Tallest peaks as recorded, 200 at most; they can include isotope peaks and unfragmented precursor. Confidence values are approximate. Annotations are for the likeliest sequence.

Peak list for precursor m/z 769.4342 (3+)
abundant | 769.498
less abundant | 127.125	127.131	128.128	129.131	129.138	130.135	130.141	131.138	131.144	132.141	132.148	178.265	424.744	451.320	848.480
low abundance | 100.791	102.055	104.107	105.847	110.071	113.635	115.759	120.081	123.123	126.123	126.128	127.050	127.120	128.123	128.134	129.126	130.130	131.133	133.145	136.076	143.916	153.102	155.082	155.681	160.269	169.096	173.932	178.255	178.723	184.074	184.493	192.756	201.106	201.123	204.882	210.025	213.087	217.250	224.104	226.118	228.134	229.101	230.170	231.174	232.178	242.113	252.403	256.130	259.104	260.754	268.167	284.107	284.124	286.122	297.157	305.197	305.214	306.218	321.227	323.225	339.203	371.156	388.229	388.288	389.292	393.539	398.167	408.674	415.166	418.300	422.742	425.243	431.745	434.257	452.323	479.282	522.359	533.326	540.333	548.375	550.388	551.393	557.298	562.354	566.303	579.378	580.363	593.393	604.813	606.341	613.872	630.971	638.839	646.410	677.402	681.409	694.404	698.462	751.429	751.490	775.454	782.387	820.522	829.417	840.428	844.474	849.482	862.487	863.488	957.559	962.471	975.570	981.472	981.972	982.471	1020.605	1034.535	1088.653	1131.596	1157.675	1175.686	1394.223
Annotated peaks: 451.320 (y1 +K[+304.2071]) | 579.378 (y2 +Q) | 694.404 (y3 +D) | 751.429 (y4 +G) | 848.480 (y5 +P) | 424.744 (y5²⁺) | 1131.596 (y8 +PGE) | 566.303 (y8²⁺) | 434.257 (b1 +[+304.2071]-E) | 533.326 (b2 +V) | 646.410 (b3 +L) | 775.454 (b4 +E) | 862.487 (b5 +S) | 975.570 (b6 +I) | 1088.653 (b7 +L) | 1175.686 (b8 +S) | 562.354 (y2-NH3) | 557.298 (y8-H2O²⁺) | 844.474 (b5-H2O) | 957.559 (b6-H2O) | 1157.675 (b8-H2O) | 155.082 (internal-PG) | 201.123 (internal-SI) | 224.104 (internal-SPG-H2O) | 242.113 (internal-SPG) | 284.124 (internal-PGE) | 371.156 (internal-SPGE) | 398.167 (internal-PGDQ) | 102.055 (imm(E)) | 305.214 (whole tag) | 126.123 (reporter ion) | 126.128 (reporter ion) | 127.120 (reporter ion) | 127.125 (reporter ion) | 127.131 (reporter ion) | 128.123 (reporter ion) | 128.128 (reporter ion) | 128.134 (reporter ion) | 129.126 (reporter ion) | 129.131 (reporter ion) | 129.138 (reporter ion) | 130.130 (reporter ion) | 130.135 (reporter ion) | 130.141 (reporter ion) | 131.133 (reporter ion) | 131.138 (reporter ion) | 131.144 (reporter ion) | 132.141 (reporter ion) | 132.148 (reporter ion) | 133.145 (reporter ion) | 306.218 (whole tag isotope) | 425.243 (y5²⁺ isotope) | 452.323 (y1 isotope) | 849.482 (y5 isotope) | 863.488 (b5 isotope)
Call: [+304.2071]-EVLESILSPGEPGDQK[+304.2071], 99%
PTMs: a TMTpro tag on the N-terminus and a TMTpro tag on K16
Calculated mass: 2305.2662 Da
Error: +6.3 ppm
Share of listed intensity explained: 55%
Bonds covered: 13 of 15
Taxon: Mus musculus
Neutral mass: 2305.281 Da

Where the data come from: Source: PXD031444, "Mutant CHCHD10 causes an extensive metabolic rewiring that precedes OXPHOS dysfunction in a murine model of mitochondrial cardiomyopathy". Derived from Mus musculus. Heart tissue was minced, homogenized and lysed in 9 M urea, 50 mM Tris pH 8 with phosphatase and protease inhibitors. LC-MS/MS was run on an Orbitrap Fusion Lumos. Sample details: material: heart. The peptides result from digestion with trypsin. The measurements used Orbitrap Fusion Lumos as the mass spectrometer and HCD for fragmentation.